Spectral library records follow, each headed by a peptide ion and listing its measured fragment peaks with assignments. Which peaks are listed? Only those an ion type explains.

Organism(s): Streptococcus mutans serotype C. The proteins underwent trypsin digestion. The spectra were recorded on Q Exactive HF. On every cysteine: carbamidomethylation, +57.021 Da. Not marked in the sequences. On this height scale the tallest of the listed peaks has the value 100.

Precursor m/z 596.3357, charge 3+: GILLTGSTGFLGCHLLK
129.103,"35" [y1-H2O]; 130.086,"8" [y1-NH3]; 143.118,"100" [a2];
147.113,"24" [y1]; 159.077,"22" [internal-TG]; 171.113,"50" [b2];
187.144,"13" [y3^2]; 199.180,"42" [internal-IL-CO]; 215.139,"10" [internal-LT];
227.176,"7" [internal-IL]; 260.197,"13" [y2]; 284.197,"41" [b3];
468.206,"10" [internal-LGCH]; 727.391,"59" [y6]; 840.476,"44" [y7];
1044.567,"46" [y9]; 1145.613,"14" [y10]; 1289.663,"13" [y12]
Estimated confidence: very strong

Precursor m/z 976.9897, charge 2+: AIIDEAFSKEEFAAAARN
157.133,"47" [a2]; 185.128,"53" [b2]; 229.118,"9" [internal-ID];
316.113,"27" [internal-DEA]; 358.158,"9" [internal-IDE]; 413.236,"9" [b4];
429.196,"25" [internal-IDEA]; 502.272,"12" [y5]; 542.282,"11" [b5];
573.310,"23" [y6]; 613.323,"11" [b6]; 720.376,"28" [y7];
849.417,"29" [y8]; 968.473,"23" [parent-NH3^2]; 1106.550,"31" [y10];
1176.551,"10" [y11-NH3]; 1193.588,"100" [y11]; 1233.595,"9" [b11];
1323.638,"10" [y12-NH3]; 1340.663,"66" [y12]; 1411.670,"37" [y13];
1540.720,"10" [y14]; 1655.743,"37" [y15]
Estimated confidence: very strong